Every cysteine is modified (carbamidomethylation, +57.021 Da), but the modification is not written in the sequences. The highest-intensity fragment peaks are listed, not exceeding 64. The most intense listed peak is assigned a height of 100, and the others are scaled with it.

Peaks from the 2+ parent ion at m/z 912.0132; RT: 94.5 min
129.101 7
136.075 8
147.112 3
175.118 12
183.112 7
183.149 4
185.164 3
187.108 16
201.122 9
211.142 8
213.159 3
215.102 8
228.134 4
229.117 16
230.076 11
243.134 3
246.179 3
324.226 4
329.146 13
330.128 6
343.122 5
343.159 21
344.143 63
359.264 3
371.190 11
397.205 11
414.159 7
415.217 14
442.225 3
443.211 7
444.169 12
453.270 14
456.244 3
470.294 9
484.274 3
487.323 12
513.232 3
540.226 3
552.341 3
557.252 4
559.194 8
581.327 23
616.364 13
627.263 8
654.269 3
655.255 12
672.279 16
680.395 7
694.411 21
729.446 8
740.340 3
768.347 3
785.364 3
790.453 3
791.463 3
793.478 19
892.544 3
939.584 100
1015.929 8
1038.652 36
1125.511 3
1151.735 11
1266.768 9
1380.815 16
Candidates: {"IDDVNDIVPLLEQLVK": 0.99}
Modifications: none | Molecular formula: C82H139N19O27 | Theoretical neutral mass: 1822.0088 Da | Precursor error: +1.7 ppm | Share of listed intensity explained: 81% | Species: Phaeodactylum tricornutum
Peak labels: y1 = 147.112, y2 = 246.179, y3 = 359.264, y4 = 487.323, y5 = 616.364, y6 = 729.446, y8 = 939.584, y8^2+ = 470.294, y9 = 1038.652, y10 = 1151.735, y11 = 1266.768, y12 = 1380.815, b2 = 229.117, b3 = 344.143, b4 = 443.211, b5 = 557.252, b6 = 672.279, b7 = 785.364, y1-H2O = 129.101, b5-NH3 = 540.226, b6-H2O = 654.269, b6-NH3 = 655.255, a2 = 201.122, a4 = 415.217, int. PL-CO = 183.149, int. IV-CO = 185.164, int. DV-CO = 187.108, int. PL = 211.142, int. IV = 213.159, int. DV = 215.102, int. ND = 230.076, int. LE = 243.134, int. PLL = 324.226, int. DVN = 329.146, int. DDV = 330.128, int. NDI = 343.159, int. LEQ = 371.190, int. VNDI = 442.225, int. DDVN = 444.169, int. PLLE = 453.270, int. LLEQ = 484.274, int. PLLEQ = 581.327, int. PLLEQL = 694.411

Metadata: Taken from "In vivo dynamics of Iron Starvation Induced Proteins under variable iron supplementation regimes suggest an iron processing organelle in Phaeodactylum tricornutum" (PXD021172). Sample organism: Phaeodactylum tricornutum. Conditions of this sample: material: cells. The protease used was trypsin. Spectra were acquired on Q Exactive Plus.